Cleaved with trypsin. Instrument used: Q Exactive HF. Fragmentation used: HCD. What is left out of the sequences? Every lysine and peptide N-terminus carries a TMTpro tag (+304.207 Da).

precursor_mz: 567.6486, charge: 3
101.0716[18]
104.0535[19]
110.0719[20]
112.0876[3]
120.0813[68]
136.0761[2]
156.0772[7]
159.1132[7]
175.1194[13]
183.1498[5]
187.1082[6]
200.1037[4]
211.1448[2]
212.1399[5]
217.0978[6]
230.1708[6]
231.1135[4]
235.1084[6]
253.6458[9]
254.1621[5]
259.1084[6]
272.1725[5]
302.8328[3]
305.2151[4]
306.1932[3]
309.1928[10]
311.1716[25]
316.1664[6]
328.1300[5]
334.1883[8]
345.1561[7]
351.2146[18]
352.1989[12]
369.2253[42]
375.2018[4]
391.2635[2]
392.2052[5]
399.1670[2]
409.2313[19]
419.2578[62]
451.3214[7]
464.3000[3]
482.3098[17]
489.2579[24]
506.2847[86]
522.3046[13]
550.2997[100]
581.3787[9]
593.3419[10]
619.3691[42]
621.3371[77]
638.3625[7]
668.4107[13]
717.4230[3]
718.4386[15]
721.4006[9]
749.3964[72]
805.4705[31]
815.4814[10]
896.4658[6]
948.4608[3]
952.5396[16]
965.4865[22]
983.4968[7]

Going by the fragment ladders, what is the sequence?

The precursor appears at m/z 567.6486 with charge 3+; its neutral mass is 1699.924 Da.

The y ions, taken from the C-terminus, build up from water plus a proton (19.018):
y1 156.0772: +137.0594 = H
y3 409.2313: +253.1541 = a gap that could be P + R
y4 506.2847: +97.0534 = P
y5 619.3691: +113.0844 = L/I
y6 718.4386: +99.0695 = V
y7 805.4705: +87.0319 = S
y8 952.5396: +147.0691 = F
Difference between MH+ and the last y ion: 748.39 = residues left unassigned

Take a proton (1.007) as the start and read the b series from the N-terminus:
b1 419.2578: +418.2505 = N with the terminal +304.21
b2 550.2997: +131.0419 = M
b3 621.3371: +71.0374 = A
b4 749.3964: +128.0593 = Q
b5 896.4658: +147.0694 = F
b6 983.4968: +87.0310 = S

Sequence with mass gaps: NMAQFSVLP(253.1541 Da)H. Each L may be isoleucine.

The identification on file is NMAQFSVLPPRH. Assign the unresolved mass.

PR accounts for the 253.1541 gap (calc. 253.154).
Peptide mass: 1699.915 Da (calculated).

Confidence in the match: high
Identified fragments: immonium Q = 101.0716; immonium M = 104.0535; immonium H = 110.0719; immonium R-NH3 = 112.0876; immonium F = 120.0813; y1 = 156.0772; int SV-CO = 159.1132; int LP-CO = 183.1498; int SV = 187.1082; int AQ = 200.1037; int LP = 211.1448; int FS-H2O = 217.0978; int FS = 235.1084; y4^2+ = 253.6458; int PR = 254.1621; whole tag = 305.2151; int PPR = 351.2146; a1 = 391.2635; y3-NH3 = 392.2052; y3 = 409.2313; b1 = 419.2578; int LPPR = 464.3000; y4-NH3 = 489.2579; y4 = 506.2847; a2 = 522.3046; b2 = 550.2997; a3 = 593.3419; y5 = 619.3691; b3 = 621.3371; y6 = 718.4386; a4 = 721.4006; b4 = 749.3964; y7 = 805.4705; b5 = 896.4658; y8 = 952.5396; b6-H2O = 965.4865; b6 = 983.4968